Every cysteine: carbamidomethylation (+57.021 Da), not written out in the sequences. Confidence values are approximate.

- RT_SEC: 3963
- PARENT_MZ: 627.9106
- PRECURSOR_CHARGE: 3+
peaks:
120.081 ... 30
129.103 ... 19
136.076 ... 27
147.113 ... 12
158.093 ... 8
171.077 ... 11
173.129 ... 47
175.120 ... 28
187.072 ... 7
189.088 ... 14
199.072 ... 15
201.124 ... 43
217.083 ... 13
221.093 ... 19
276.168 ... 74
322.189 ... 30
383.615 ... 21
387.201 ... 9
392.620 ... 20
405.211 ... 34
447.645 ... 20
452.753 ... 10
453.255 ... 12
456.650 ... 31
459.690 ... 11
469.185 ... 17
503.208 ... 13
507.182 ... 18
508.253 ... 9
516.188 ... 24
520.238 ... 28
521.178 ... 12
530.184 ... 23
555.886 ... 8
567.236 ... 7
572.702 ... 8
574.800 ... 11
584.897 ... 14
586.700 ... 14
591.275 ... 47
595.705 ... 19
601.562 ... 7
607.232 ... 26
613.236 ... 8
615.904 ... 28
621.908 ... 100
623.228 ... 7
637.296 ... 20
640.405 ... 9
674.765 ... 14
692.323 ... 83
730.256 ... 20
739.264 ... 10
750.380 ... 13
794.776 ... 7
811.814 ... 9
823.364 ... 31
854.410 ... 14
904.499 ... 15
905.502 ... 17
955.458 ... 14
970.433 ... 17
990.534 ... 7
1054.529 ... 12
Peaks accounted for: [(175.120, "y1 +R"), (276.168, "y2 +T"), (405.211, "y3 +E"), (520.238, "y4 +D"), (591.275, "y5 +A"), (692.323, "y6 +T"), (823.364, "y7 +M"), (970.433, "y8 +F"), (674.765, "y11²⁺ +PD[Cation:Ca]Q"), (555.886, "y14³⁺ +SET"), (584.897, "y15³⁺ +S"), (217.083, "b2 +ES"), (158.093, "y1-NH3"), (387.201, "y3-H2O"), (503.208, "y4-NH3"), (199.072, "b2-H2O"), (189.088, "a2"), (621.908, "precursor-H2O³⁺"), (187.072, "internal AD"), (120.081, "imm. F")]
Putative peptide: ESSETPDQFMTADETR with a calcium ion in place of two protons (+37.947 Da) (unlocalised)
ID confidence: 90%
From protein: CD44 antigen (CD44, P16070)
Taxon: Homo sapiens

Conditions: The sample comes from Homo sapiens. Recorded for this sample: strain: A375 melanoma cell line; material: cells; extract: streptavidin enrichment of biotinylated proteins. Proteins were proteolysed with trypsin. Note that the data were acquired on Q Exactive with HCD fragmentation.